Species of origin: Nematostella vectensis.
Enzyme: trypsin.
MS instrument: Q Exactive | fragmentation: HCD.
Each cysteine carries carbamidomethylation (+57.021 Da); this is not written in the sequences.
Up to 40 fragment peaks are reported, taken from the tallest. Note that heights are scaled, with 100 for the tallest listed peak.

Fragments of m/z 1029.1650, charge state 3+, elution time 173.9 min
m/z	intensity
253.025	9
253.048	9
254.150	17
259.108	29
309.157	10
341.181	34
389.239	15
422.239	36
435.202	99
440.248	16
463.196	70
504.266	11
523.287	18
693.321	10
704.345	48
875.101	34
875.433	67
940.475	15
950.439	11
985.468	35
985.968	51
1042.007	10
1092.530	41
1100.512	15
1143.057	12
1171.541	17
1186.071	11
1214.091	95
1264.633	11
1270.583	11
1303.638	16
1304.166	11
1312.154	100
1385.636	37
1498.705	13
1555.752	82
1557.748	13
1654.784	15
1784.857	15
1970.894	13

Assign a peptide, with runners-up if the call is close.
(-17.03)-QFGFPVGSVTLADEVGLDVACHVAEDLEK (confidence 99%)

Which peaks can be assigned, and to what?
- internal PVG, 254.150
- b2, 259.108
- internal PVGS, 341.181
- y3, 389.239
- a4, 435.202
- internal PVGSV, 440.248
- b4, 463.196
- y4, 504.266
- y12^2+, 693.321
- y6, 704.345
- y8, 940.475
- y18^2+, 985.468
- y18^2+ isotope, 985.968
- y19^2+, 1042.007
- y20^2+, 1092.530
- y9, 1100.512
- y10, 1171.541
- y23^2+, 1214.091
- y25-NH3^2+, 1303.638
- y25^2+, 1312.154
- y12, 1385.636
- y13, 1498.705
- y14, 1555.752